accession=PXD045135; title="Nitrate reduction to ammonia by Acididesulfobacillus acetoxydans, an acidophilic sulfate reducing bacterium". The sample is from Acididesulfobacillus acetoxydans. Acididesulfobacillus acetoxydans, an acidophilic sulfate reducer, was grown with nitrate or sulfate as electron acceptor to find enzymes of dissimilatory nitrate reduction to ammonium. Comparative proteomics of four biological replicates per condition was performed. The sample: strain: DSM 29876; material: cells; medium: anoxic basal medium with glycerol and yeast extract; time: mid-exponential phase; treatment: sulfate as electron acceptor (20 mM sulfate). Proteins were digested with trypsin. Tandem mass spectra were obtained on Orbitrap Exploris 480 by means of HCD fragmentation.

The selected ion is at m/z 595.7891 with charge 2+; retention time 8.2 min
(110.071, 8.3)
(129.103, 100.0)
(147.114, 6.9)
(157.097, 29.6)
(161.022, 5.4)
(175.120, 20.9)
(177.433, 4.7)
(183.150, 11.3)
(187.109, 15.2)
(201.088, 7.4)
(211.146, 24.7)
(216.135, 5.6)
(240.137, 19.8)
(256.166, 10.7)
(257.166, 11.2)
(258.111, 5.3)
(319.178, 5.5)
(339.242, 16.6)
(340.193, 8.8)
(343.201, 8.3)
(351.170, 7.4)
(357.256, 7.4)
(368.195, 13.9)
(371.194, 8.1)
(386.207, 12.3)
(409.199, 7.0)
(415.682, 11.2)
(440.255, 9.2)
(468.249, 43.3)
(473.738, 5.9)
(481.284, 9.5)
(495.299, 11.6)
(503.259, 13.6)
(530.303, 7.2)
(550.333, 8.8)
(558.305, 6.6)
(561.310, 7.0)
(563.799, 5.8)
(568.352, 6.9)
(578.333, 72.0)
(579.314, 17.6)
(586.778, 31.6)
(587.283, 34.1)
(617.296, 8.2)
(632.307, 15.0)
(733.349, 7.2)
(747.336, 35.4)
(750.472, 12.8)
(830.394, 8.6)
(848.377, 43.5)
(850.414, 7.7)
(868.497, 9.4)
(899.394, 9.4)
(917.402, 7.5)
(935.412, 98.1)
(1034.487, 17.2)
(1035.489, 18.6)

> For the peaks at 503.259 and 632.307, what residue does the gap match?
Gap: 129.048 | Match: glutamate (E) | Residue mass: 129.043

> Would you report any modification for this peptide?
No, there is none to report.

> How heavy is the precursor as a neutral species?
By the relation M = (m/z − 1.00728) × 2, M is 1189.564 Da.

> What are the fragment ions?
- 175.120: y(1)
- 503.259: y(4)
- 632.307: y(5)
- 747.336: y(6)
- 848.377: y(7)
- 935.412: y(8)
- 1034.487: y(9)
- 157.097: b(2)
- 256.166: b(3)
- 343.201: b(4)
- 415.682: y(7)-18^2
- 917.402: y(8)-18
- 129.103: a(2)
- 586.778: precursor-18^2
- 587.283: precursor-17^2
- 187.109: VS internal
- 258.111: EQ internal
- 1035.489: y(9) iso1

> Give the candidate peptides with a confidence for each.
{"GVVSTDEEQAR": "99%"}